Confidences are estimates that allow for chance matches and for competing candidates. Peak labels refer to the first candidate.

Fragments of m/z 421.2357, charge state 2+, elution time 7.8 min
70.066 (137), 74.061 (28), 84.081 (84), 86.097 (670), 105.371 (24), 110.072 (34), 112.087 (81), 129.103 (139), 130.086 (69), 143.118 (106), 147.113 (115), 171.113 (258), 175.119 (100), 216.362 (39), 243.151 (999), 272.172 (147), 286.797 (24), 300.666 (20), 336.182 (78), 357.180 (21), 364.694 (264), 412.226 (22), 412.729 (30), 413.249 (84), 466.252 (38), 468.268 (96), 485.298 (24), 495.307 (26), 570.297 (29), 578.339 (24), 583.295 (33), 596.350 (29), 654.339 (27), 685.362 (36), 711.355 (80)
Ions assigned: 175.12 y1 +R | 272.17 y2 +P | 485.30 y4 +GR | 243.15 y4 2+ | 300.67 y5 2+ +D | 336.18 y6 2+ +A | 364.69 y7 2+ +G | 171.11 b2 +LG | 357.18 b4 +AD | 570.30 b6 +GR | 468.27 y4-NH3 | 583.30 y5-NH3 | 654.34 y6-NH3 | 711.36 y7-NH3 | 143.12 a2 | 412.23 precursor-H2O 2+ | 412.73 precursor-NH3 2+ | 70.07 immonium P | 86.10 immonium L/I | 112.09 immonium R-NH3
Potential peptides:
1. LGADGRPR	99%
Mods: none
Formula: C34H60N14O11
Monoisotopic mass: 840.4566 Da
Share of listed intensity explained: 80%
Backbone bonds with an ion: 6 of 7
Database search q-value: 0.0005
Protein: SIS domain-containing protein (FRAAL1273, Q0RR87)
Residues: 48-55
Protein's organism: Frankia alni

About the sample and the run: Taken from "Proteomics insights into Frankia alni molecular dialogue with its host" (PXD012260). The sample is from Frankia alni ACN14a. Conditions of this sample: strain: ACN14a. The protease used was trypsin. Instrument = Q Exactive.